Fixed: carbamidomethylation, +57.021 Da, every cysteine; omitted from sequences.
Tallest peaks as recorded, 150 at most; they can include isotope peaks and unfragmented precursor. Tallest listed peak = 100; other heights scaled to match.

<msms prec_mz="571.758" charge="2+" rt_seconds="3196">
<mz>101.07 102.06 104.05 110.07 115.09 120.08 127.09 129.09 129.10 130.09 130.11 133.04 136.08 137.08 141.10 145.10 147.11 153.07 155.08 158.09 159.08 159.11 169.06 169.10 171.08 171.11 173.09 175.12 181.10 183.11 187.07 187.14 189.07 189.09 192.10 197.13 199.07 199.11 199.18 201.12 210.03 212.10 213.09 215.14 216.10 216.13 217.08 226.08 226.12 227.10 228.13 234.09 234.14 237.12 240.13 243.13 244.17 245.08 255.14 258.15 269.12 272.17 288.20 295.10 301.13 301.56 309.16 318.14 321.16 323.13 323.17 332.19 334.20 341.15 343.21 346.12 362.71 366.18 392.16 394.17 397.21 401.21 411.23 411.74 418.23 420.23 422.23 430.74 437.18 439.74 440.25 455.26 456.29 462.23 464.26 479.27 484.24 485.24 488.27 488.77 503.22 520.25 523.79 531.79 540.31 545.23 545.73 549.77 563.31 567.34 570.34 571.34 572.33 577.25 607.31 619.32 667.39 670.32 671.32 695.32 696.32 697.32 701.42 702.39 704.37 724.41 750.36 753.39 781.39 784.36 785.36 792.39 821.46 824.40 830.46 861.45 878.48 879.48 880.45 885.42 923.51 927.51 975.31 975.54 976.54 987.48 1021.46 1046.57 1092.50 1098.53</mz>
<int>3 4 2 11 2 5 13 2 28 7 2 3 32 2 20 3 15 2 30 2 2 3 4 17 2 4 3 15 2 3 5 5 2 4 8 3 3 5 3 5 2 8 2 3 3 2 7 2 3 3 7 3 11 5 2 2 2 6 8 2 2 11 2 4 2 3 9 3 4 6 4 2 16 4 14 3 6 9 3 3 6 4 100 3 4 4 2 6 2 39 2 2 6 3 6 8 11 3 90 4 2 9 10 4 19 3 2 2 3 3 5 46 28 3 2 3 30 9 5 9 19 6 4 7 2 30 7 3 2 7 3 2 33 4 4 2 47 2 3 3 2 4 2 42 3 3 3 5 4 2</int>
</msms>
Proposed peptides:
1) EGATNWSYSK 90%
Calculated mass: 1141.5040 Da | Intensity explained: 13% | Bond coverage: 8 of 9 | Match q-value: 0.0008 | Precursor neutral mass: 1141.501 Da | Order not fixed by the main ion series: E1-G2
Peak labels: 102.06 -> a1; 129.10 -> y1-H2O; 130.09 -> y1-NH3; 130.11 -> y1-H2O isotope; 136.08 -> imm Y; 137.08 -> imm Y isotope; 147.11 -> y1; 159.08 -> a2; 169.06 -> b2-H2O; 187.07 -> b2; 216.13 -> y2-H2O; 234.14 -> y2; 341.15 -> b4-H2O; 397.21 -> y3; 484.24 -> y4; 485.24 -> y4 isotope; 670.32 -> y5; 671.32 -> y5 isotope; 784.36 -> y6; 785.36 -> y6 isotope; 885.42 -> y7

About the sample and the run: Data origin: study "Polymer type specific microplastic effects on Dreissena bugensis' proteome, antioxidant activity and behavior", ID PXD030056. Sample organism: Dreissena rostriformis bugensis. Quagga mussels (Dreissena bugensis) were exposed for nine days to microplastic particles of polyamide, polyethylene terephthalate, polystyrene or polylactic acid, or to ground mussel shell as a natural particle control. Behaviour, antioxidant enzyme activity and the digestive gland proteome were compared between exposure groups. Cleaved with trypsin. What were the spectra measured on? Q Exactive HF-X.